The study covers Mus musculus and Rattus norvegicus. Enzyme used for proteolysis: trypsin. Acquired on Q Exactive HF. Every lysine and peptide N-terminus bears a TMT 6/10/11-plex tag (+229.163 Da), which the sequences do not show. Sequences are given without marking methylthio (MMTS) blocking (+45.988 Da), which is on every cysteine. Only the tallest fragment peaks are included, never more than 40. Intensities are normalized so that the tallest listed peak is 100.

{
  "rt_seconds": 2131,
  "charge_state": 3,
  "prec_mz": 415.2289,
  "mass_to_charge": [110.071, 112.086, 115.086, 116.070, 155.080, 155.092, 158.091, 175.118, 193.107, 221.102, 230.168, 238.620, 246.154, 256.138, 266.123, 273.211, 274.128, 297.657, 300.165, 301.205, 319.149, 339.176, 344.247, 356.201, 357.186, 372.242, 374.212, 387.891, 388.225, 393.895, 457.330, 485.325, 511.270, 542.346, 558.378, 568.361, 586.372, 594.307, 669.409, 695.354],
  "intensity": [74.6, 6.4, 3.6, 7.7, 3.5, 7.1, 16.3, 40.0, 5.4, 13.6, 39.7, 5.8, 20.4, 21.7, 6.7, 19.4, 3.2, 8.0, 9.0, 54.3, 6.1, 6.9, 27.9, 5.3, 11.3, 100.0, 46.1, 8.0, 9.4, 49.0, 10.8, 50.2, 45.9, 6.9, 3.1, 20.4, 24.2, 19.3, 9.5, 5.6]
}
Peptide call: AALTM(+15.99)HQAR (0.99)
Formula: C49[13C]4H91N16[15N]O15S; Calculated mass: 1242.6706 Da; Mass error: -4.6 ppm; Explained intensity: 87%; Cleavages seen: 8 of 8; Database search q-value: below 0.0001; Precursor neutral mass: 1242.665 Da
What each peak is: 110.07 (H immonium); 112.09 (R-NH3 immonium); 158.09 (y1-NH3); 175.12 (y1); 230.17 (tag ion); 246.15 (y2); 256.14 (y4++); 266.12 (HQ internal); 273.21 (a1); 301.21 (b1); 344.25 (a2); 356.20 (y3-H2O); 357.19 (y3-NH3); 372.24 (b2); 374.21 (y3); 393.90 (prec-CH4SO+++); 457.33 (a3); 485.33 (b3); 511.27 (y4); 558.38 (a4); 568.36 (b4-H2O); 586.37 (b4); 594.31 (y5-CH4SO); 669.41 (b5-CH4SO); 695.35 (y6-CH4SO)